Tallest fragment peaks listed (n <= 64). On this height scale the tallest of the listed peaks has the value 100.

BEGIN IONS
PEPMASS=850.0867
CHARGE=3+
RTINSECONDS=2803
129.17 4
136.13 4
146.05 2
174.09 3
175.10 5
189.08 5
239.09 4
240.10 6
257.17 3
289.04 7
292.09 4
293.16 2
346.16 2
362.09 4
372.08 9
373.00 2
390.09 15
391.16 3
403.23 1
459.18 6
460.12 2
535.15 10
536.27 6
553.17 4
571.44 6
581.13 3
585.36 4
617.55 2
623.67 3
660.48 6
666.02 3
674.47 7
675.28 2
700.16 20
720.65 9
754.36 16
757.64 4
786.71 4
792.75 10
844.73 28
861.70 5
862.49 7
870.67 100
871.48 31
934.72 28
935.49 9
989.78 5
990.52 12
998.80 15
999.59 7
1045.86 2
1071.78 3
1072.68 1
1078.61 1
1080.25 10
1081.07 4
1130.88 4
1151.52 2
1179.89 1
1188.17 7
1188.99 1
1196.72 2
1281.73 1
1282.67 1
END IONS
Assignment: [Acetyl]-MDTYQKPEDKELQGLRDVANR (0.99)
Modifications: acetylation on the N-terminus
Calculated monoisotopic mass: 2547.2388 Da
Mass error: -0.2 ppm
Share of listed intensity explained: 57%
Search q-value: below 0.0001
Neutral mass: 2547.238 Da
Annotated peaks: imm Y (136.13), b1 (174.09), y1 (175.10), a3 (362.09), b3-H2O (372.08), b3-H2O 13C (373.00), b3 (390.09), b3 13C (391.16), y4 (459.18), y4 13C (460.12), b4-H2O (535.15), b4 (553.17), y10++ (571.44), y12++ (700.16), y18+++ (720.65), y19+++ or b19+++ (754.36), y13++ (757.64), y20+++ (792.75), y15++ (870.67), y16++ (934.72), y17++ (998.80), y18++ (1080.25)

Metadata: Sample from Xenopus laevis. The sample: material: egg extract; extract: biotinylated H3.3 N-terminal tail peptide pull-down, streptavidin beads. The digesting enzyme was trypsin. Instrument: Orbitrap Fusion, HCD. Low-resolution MS/MS; allow 0.5 m/z on fragment masses.